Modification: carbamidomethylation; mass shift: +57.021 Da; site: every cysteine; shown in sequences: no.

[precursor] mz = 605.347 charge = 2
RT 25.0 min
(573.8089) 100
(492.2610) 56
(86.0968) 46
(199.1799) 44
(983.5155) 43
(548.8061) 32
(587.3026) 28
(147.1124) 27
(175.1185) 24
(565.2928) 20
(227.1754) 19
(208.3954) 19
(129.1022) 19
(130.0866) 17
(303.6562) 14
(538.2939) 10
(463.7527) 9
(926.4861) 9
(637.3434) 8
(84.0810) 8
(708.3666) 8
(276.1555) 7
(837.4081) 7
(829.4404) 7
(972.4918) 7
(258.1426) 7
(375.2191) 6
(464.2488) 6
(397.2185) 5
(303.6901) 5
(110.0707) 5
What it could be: {"LLGPNKPDVEK": 0.99}
Monoisotopic mass: 1208.6765 Da
Share of listed intensity explained: 63%
Backbone bonds with an ion: 8 of 10
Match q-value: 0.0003
Protein: NADH-quinone oxidoreductase subunit A (ndhC, A0A081V3I0)
Protein positions: 29-39
Observed mass: 1208.679 Da
Peak identities:
y9++	492.2610
L/I immonium	86.0968
a2	199.1799
y9	983.5155
y10++	548.8061
y5	587.3026
y1	147.1124
b2	227.1754
y1-H2O	129.1022
y1-NH3	130.0866
y8++	463.7527
y8	926.4861
K-NH3 immonium	84.0810
y2	276.1555
y7	829.4404
y2-H2O	258.1426
y3	375.2191
int. GPNK	397.2185

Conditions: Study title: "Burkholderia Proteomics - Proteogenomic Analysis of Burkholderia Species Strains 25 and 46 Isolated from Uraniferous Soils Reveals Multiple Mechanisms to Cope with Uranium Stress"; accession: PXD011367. Sample species: Burkholderia sp. H5.7(2011). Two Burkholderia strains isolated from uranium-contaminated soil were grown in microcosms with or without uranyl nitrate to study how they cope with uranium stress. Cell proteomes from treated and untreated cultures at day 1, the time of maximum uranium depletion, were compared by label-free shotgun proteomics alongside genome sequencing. Proteolytic enzyme: trypsin. Instrument of acquisition: Q Exactive.